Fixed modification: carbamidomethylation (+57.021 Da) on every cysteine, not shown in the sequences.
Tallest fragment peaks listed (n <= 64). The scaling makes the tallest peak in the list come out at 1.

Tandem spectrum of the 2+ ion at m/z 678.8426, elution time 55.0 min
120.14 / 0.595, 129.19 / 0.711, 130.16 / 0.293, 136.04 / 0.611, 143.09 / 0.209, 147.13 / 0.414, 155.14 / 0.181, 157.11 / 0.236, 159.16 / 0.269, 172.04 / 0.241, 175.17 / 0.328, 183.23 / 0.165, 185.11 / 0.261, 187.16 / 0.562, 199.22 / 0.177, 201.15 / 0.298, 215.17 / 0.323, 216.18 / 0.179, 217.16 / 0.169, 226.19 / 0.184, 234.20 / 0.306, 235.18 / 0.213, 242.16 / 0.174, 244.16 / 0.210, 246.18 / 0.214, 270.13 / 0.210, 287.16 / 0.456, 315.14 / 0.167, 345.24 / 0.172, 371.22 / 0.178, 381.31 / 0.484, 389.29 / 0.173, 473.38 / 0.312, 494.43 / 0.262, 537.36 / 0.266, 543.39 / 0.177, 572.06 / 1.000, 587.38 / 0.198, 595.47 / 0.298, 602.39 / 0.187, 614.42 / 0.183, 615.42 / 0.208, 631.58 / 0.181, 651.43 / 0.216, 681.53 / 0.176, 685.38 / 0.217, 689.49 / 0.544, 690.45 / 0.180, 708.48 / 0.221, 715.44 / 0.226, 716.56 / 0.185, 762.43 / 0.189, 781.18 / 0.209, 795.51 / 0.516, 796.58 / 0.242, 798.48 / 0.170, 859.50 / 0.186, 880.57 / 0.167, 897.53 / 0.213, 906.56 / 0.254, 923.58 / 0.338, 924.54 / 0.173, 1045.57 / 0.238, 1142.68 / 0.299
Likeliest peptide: GNDFQSITIFSK (confidence 0.99)
Formula: C61H93N15O20; Calculated mass: 1355.6721 Da; Precursor error: -1.1 ppm; Explained intensity: 34%; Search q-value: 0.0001; Observed mass: 1355.671 Da; Residues whose order the peaks leave open: G1-N2
Ion assignments:
  120.14 immonium F
  129.19 y(1)-H2O
  147.13 y(1)
  155.14 b(2)-NH3
  172.04 b(2)
  234.20 y(2)
  270.13 b(3)-NH3
  287.16 b(3)
  381.31 y(3)
  494.43 y(4)
  595.47 y(5)
  708.48 y(6)
  762.43 b(7)
  795.51 y(7)
  796.58 y(7) isotope
  906.56 y(8)-NH3
  923.58 y(8)
  924.54 y(8) isotope

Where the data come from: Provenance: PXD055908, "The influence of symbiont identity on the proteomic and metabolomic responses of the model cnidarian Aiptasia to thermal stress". The sample was obtained from Exaiptasia diaphana. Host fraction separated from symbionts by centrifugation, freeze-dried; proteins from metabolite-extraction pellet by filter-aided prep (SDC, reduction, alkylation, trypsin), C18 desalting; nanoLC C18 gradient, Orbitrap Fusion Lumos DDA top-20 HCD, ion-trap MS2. Sample conditions: material: host tissue fraction (symbionts removed). Proteolysis was carried out with trypsin. For these measurements the instrument was Orbitrap Fusion Lumos and fragmentation was done by HCD. Expect fragment mass errors of up to 0.5 m/z.